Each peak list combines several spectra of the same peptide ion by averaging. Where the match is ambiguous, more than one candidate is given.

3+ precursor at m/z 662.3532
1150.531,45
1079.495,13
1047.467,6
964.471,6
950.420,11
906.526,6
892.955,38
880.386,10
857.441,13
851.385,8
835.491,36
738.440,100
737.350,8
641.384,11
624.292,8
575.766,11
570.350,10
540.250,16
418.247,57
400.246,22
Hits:
#1 SLAEQAHGGLDAPPAAVPVGK, probability 0.99
PTMs: none
Formula: C87H141N25O28
Share of listed intensity explained: 94%
Backbone bonds with an ion: 11 of 20
Residues whose order the peaks leave open: S1-L2, E4-H7, A16-V17, P18-K21
Ion assignments:
* 738.440 = y8
* 418.247 = y9++
* 1150.531 = b12
* 892.955 = y19++
* 835.491 = y9
* 400.246 = y4
* 540.250 = b11++
* 857.441 = y18++
* 1079.495 = b11
* 641.384 = y7
* 575.766 = b12++
* 570.350 = y6
* 624.292 = b13++
* 737.350 = b7
* 851.385 = b9
* 964.471 = b10
* 906.526 = y10

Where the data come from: Sampled organism(s): Zea mays. Method used for fragmentation: CID.